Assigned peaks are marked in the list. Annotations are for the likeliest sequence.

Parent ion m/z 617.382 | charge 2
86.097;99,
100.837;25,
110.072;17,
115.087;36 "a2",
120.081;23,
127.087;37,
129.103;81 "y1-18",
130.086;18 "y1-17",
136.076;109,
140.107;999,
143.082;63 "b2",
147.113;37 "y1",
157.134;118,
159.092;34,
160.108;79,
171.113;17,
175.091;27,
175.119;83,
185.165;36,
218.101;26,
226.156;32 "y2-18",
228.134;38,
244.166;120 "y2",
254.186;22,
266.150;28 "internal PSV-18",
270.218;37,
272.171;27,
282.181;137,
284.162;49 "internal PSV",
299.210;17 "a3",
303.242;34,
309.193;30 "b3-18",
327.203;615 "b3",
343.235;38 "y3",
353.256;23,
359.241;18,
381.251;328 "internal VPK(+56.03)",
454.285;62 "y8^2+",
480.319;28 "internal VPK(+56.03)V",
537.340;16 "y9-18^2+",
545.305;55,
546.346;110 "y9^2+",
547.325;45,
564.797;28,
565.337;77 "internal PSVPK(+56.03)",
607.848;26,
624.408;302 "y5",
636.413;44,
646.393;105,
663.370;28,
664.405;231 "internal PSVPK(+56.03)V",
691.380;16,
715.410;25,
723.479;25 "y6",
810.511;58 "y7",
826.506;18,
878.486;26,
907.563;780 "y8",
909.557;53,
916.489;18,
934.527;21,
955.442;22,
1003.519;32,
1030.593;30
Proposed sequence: AAK(+56.03)PSVPK(+56.03)VPK
Probability: 90%
Chemical formula: C58H100N14O15
Calculated mass: 1232.7493 Da
Protein's organism: Homo sapiens
Neutral mass: 1232.749 Da

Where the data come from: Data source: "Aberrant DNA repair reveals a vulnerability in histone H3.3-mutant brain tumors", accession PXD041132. The sample under study is from Homo sapiens. Sample details: strain: U2OS; material: cells (histone gel bands from total extract). Protein digestion was performed with trypsin. The mass spectrometer used was Q Exactive HF, with HCD as the fragmentation method.